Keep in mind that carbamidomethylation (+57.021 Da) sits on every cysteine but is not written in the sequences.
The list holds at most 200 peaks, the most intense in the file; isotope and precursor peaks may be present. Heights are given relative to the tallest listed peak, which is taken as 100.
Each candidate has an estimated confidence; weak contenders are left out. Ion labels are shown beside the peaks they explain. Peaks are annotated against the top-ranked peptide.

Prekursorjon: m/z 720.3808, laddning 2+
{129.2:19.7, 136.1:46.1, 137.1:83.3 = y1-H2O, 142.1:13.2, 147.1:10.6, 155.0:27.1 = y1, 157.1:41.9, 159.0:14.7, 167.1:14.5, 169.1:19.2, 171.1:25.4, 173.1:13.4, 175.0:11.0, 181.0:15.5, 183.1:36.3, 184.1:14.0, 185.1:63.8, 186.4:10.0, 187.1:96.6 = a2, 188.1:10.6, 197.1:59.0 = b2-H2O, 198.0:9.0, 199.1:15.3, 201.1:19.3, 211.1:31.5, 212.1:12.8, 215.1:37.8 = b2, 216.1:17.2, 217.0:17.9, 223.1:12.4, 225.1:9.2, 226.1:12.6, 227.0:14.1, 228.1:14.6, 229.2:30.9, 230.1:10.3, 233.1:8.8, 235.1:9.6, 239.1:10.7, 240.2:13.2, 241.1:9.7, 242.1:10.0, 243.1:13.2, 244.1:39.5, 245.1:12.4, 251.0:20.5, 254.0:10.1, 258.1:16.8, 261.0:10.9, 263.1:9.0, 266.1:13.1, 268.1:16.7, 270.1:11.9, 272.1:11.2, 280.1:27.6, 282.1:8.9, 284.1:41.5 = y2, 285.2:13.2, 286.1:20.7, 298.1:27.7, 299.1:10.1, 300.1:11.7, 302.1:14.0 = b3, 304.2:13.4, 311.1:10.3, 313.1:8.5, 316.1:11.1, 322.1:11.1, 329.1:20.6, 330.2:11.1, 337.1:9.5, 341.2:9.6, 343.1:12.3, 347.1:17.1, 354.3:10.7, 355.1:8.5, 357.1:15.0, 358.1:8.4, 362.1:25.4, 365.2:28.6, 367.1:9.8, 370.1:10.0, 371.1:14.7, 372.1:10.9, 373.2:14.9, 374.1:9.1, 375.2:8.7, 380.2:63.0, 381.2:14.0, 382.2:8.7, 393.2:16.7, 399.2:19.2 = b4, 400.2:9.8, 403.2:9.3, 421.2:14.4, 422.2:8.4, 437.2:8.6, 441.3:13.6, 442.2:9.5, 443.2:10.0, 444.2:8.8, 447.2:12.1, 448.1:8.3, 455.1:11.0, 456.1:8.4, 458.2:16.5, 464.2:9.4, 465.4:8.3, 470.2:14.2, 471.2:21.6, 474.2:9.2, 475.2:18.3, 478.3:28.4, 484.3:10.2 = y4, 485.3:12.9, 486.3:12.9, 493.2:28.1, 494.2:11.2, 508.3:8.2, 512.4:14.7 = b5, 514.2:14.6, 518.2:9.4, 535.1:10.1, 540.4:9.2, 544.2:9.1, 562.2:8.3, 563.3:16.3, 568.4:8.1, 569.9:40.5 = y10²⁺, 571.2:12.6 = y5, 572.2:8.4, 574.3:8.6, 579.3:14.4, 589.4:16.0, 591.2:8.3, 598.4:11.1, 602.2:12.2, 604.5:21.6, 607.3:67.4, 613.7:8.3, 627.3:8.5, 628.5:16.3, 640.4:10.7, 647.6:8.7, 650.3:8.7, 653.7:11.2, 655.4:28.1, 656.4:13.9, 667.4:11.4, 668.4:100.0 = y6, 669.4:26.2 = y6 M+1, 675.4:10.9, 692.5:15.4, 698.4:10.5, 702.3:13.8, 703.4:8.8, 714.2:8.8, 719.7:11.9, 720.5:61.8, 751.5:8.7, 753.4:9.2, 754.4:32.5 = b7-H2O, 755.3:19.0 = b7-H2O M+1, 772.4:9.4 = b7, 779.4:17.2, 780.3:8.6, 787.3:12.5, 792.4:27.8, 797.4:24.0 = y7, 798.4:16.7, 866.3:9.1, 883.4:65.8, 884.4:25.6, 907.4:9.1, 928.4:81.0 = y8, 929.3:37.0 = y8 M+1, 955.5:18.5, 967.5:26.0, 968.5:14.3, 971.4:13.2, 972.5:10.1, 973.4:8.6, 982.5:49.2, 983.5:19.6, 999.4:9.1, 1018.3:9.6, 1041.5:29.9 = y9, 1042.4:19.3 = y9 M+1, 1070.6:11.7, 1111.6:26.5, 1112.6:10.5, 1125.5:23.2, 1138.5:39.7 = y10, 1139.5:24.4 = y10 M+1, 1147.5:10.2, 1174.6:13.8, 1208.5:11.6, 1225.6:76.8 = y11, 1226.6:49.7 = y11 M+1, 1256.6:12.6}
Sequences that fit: {"ITSPLMEPSSIEK(+8)": "almost certain, 99%"}
Chemical formula: C56[13C]6H106N12[15N]2O22S; Monoisotopic mass: 1438.7469 Da; Intensity explained: 27%; Backbone bonds with an ion: 10 of 12; Protein match: Proteasome subunit alpha type-5 (PSMA5, P28066); Protein's organism: Homo sapiens

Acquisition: The sample originates from Homo sapiens. Tandem mass spectra were obtained on Orbitrap Fusion. Fragment m/z values are accurate only to about 0.5.